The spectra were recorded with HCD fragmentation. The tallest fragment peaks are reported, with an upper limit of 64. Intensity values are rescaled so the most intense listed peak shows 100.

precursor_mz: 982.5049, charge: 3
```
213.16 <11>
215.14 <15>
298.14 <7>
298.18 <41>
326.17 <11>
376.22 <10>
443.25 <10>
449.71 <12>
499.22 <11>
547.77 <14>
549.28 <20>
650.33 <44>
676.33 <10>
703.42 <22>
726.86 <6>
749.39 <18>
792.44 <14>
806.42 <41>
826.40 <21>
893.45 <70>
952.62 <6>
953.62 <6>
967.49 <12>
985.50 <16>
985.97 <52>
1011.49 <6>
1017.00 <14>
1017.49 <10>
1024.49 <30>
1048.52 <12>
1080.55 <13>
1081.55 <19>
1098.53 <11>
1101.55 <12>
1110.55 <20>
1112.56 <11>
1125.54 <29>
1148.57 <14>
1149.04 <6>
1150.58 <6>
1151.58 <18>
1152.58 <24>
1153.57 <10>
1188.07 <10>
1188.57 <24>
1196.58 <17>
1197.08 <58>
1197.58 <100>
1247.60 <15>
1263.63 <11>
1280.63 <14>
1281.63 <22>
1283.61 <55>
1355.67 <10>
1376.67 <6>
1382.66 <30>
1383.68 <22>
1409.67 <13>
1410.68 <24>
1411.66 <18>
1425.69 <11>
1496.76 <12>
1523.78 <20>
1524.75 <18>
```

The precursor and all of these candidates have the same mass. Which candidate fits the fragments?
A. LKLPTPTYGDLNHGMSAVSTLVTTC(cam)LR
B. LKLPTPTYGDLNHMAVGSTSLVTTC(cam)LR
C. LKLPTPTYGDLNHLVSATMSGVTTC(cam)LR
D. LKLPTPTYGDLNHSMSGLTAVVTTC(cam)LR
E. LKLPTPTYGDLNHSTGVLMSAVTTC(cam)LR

Option C.

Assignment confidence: strong
Peak labels:
y4 549.28
y5 650.33
y6 749.39
y7 806.42
y8 893.45
y9 1024.49
y10 1125.54
y21(2+) 1148.57
y22-H2O(2+) 1188.07
y22-NH3(2+) 1188.57
y11 1196.58
y22(2+) 1197.08
y22(2+) M+1 1197.58
y23(2+) 1247.60
y12 1283.61
y13 1382.66